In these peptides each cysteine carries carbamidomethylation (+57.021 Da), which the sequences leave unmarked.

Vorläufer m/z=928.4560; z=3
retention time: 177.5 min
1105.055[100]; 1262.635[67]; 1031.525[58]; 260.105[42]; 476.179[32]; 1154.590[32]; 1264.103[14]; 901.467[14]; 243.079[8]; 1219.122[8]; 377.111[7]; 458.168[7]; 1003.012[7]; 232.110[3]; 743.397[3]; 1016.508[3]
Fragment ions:
- 1003.012: y18^2+
- 1031.525: y19^2+ +G
- 1105.055: y20^2+ +F
- 1154.590: y21^2+ +V
- 1219.122: y22^2+ +E
- 1262.635: y23^2+ +S
- 260.105: b2 +VC
- 476.179: b4 +SE
- 458.168: b4-H2O
- 232.110: a2
- 377.111: int(CSE)
Interpretation: VCSEVFGSAIVEFDKIDSAPEEKAR
Confidence: 90%
Calculated monoisotopic mass: 2782.3484 Da | Intensity explained: 89% | Bonds covered: 6 of 24 | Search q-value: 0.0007 | From protein: Elongation factor Tu-A (tufA, Q88QP8) | Position in protein: 35-59 | Organism: Pseudomonas putida | Measured neutral mass: 2782.346 Da | Stretches of unproven order: V1-C2, S8-R25

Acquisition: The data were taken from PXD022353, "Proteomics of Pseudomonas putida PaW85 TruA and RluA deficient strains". Organism(s): Pseudomonas putida KT2440. Protein cleavage by trypsin. The data come from LTQ Orbitrap XL.